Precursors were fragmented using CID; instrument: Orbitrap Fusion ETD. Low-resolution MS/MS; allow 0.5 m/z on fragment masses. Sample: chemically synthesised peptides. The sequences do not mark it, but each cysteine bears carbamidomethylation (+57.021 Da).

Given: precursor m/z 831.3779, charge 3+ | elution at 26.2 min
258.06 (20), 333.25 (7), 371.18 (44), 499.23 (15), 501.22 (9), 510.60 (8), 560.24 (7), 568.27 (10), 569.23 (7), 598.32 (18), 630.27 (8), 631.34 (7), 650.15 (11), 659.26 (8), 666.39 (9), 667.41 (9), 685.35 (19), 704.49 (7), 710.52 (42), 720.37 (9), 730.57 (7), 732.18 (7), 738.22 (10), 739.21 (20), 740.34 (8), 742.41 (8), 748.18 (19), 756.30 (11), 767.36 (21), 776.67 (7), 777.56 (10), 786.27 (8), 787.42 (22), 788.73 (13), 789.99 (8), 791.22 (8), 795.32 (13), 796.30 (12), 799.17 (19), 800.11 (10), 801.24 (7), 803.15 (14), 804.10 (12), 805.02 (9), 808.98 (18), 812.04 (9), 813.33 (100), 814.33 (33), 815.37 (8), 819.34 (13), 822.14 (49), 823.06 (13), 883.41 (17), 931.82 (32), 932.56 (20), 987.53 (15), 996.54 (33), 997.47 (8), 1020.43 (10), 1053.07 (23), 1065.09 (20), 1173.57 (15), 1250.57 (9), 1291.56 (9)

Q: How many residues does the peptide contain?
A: Length: 21 residues.

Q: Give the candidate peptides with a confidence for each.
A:
  YSIHEGQTVQVDDHYCGDQLK [0.99]

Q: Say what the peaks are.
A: y5 = 560.24, y6 +C = 720.37, y7 +Y = 883.41, y8 +H = 1020.43, y9++ +D = 568.27, y10 +D = 1250.57, y13++ +VQV = 788.73, y16++ +GQT = 931.82, y17++ +E = 996.54, y18++ +H = 1065.09, y18+++ = 710.52, y19+++ +I = 748.18, b4 = 501.22, b5 +E = 630.27, b18++ = 1053.07, b20++ +QL = 1173.57, y3-NH3 = 371.18, y11-H2O++ = 666.39, a7 = 787.42, y12++ or b19-H2O+++ = 739.21

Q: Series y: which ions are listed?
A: y5, y6, y7, y8, y9, y10, y13, y16, y17, y18 and y19.

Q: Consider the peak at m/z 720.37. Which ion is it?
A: The peak at m/z 720.37 belongs to y6, i.e. the last 6 residues (CGDQLK), charge 1+.

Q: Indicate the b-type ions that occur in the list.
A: b4, b5, b18 and b20.